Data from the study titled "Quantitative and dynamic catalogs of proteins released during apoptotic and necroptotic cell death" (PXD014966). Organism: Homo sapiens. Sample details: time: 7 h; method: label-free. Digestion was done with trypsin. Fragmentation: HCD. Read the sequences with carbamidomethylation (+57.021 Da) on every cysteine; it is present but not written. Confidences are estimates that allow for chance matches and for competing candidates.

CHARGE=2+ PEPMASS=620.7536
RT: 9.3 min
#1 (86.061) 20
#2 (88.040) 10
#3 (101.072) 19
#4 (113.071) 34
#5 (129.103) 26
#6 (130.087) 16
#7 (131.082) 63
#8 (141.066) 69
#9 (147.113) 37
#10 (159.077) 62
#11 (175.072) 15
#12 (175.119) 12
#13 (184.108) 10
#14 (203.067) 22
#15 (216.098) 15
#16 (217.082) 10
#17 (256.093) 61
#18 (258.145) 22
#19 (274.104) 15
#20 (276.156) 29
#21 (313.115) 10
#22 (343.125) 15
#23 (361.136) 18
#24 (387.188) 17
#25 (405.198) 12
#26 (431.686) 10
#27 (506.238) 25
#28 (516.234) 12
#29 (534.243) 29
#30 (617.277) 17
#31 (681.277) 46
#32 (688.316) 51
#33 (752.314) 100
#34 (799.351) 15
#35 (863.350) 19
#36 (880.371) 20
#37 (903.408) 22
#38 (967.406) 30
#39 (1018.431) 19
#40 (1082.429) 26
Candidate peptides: {"GTDSQAM(ox)EEEK": "almost certain"}
Elemental formula: C47H77N13O24S | Theoretical neutral mass: 1239.4925 Da | Mass error: +0.1 ppm | Cleavages seen: 9 of 10 | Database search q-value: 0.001 | Source protein: Peptidyl-prolyl cis-trans isomerase FKBP5 (FKBP5, Q13451) | Residues: 442-452
Peak identities:
#1 (86.061) 20 (?)
#2 (88.040) 10 (imm D)
#3 (101.072) 19 (imm Q)
#4 (113.071) 34 (?)
#5 (129.103) 26 (y1-H2O+)
#6 (130.087) 16 (y1-NH3+)
#7 (131.082) 63 (a2+)
#8 (141.066) 69 (b2-H2O+)
#9 (147.113) 37 (y1+)
#10 (159.077) 62 (b2+)
#11 (175.072) 15 (internal DS-CO)
#12 (175.119) 12 (?)
#13 (184.108) 10 (?)
#14 (203.067) 22 (internal DS)
#15 (216.098) 15 (internal SQ)
#16 (217.082) 10 (internal TD)
#17 (256.093) 61 (b3-H2O+)
#18 (258.145) 22 (y2-H2O+)
#19 (274.104) 15 (b3+)
#20 (276.156) 29 (y2+)
#21 (313.115) 10 (?)
#22 (343.125) 15 (b4-H2O+)
#23 (361.136) 18 (b4+)
#24 (387.188) 17 (y3-H2O+)
#25 (405.198) 12 (y3+)
#26 (431.686) 10 (y7-H2O++)
#27 (506.238) 25 (?)
#28 (516.234) 12 (y4-H2O+)
#29 (534.243) 29 (y4+)
#30 (617.277) 17 (y5-CH4SO+)
#31 (681.277) 46 (y5+)
#32 (688.316) 51 (y6-CH4SO+)
#33 (752.314) 100 (y6+)
#34 (799.351) 15 (?)
#35 (863.350) 19 (y7-NH3+)
#36 (880.371) 20 (y7+)
#37 (903.408) 22 (y8-CH4SO+)
#38 (967.406) 30 (y8+)
#39 (1018.431) 19 (y9-CH4SO+)
#40 (1082.429) 26 (y9+)